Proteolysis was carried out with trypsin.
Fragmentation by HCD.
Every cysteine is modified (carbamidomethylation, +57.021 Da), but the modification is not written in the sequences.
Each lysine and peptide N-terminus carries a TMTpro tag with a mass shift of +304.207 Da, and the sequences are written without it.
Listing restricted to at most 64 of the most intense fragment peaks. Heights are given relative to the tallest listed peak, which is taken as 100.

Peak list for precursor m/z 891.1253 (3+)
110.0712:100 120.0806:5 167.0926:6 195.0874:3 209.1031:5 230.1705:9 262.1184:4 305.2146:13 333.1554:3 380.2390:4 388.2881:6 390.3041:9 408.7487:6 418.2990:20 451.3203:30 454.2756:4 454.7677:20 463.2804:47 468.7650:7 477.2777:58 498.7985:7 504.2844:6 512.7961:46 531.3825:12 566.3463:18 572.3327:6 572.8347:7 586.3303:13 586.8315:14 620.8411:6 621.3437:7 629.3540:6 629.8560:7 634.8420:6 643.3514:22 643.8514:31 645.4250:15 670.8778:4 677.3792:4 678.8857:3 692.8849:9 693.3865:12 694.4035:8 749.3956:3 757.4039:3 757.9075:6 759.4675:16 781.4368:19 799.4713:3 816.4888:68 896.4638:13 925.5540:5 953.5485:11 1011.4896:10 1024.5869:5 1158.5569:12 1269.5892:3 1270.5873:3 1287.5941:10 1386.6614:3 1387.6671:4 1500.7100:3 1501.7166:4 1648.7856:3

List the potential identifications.
#1 ILNNGHAFNVEFDDSQDK (very strong, 99%)

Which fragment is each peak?
110.0712 imm H; 816.4888 b5; 477.2777 b6^2; 512.7961 b7^2; 643.8514 b9^2+i; 451.3203 y1; 643.3514 b9^2; 418.2990 b1; 781.4368 y4; 566.3463 y2; 759.4675 b4; 645.4250 b3; 586.8315 b8^2+i; 896.4638 y5; 305.2146 whole tag; 586.3303 b8^2; 693.3865 b10^2+i; 1158.5569 y7; 531.3825 b2; 953.5485 b6; 1011.4896 y6; 1287.5941 y8; 390.3041 a1; 692.8849 b10^2; 694.4035 y3; 468.7650 b6-NH3^2; 167.0926 int(GH-CO); 634.8420 b9-NH3^2; 504.2844 b7-NH3^2; 925.5540 a6; 120.0806 imm F; 209.1031 int(HA); 1024.5869 b7; 262.1184 int(FN); 1387.6671 y9+i; 677.3792 y3-NH3; 1501.7166 y10+i; 1270.5873 y8-H2O+i; 757.4039 b11^2; 333.1554 int(AFN); 1269.5892 y8-H2O; 1386.6614 y9; 195.0874 int(GH); 1500.7100 y10

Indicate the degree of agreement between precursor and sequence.
The expected m/z is 891.1251, making the error +0.2 ppm.

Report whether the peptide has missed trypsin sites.
None.

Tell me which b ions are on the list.
b1, b2, b3, b4, b5, b6, b7, b8, b9, b10 and b11.